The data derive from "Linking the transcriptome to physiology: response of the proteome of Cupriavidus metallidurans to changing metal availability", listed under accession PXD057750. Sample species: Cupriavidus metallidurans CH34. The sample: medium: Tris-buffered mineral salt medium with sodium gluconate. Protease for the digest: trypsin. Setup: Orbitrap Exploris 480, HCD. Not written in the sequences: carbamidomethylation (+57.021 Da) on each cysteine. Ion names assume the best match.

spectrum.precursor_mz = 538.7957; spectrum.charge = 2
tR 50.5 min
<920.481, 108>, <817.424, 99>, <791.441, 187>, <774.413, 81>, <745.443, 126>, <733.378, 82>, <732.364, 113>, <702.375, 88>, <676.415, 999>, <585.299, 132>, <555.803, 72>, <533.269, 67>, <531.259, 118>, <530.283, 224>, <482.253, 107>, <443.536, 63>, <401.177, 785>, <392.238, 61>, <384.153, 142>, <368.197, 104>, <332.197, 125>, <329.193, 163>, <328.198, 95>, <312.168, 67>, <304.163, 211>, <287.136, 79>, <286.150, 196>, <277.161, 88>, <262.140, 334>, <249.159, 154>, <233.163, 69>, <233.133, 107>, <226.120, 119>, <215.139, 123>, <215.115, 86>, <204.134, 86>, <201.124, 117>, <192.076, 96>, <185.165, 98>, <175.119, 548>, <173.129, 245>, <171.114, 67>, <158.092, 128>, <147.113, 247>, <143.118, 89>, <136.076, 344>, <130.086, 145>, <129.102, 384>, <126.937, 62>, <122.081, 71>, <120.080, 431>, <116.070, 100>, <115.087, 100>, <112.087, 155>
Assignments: 175.119 y1, 676.415 y6, 791.441 y7, 920.481 y8, 286.150 b2, 401.177 b3, 585.299 b5, 732.364 b6, 158.092 y1-17, 215.115 y2-17, 328.198 y3-17, 774.413 y7-17, 384.153 b3-17, 530.283 precursor-17^2, 143.118 int LG-28, 171.114 int LG, 332.197 int ALF, 112.087 imm. R-17, 120.080 imm. F
Candidate: REN[Deamidated]ALFLGR
Probability: 99%
Modifications: deamidation on N3; Elemental formula: C47H77N15O14; Explained intensity: 51%; Backbone bonds with an ion: 6 of 8; Source protein: Glutamine--fructose-6-phosphate aminotransferase [isomerizing] (glmS, Q1LS03); Observed mass: 1075.577 Da; Order not shown by the fragments: A4-L5, L7-G8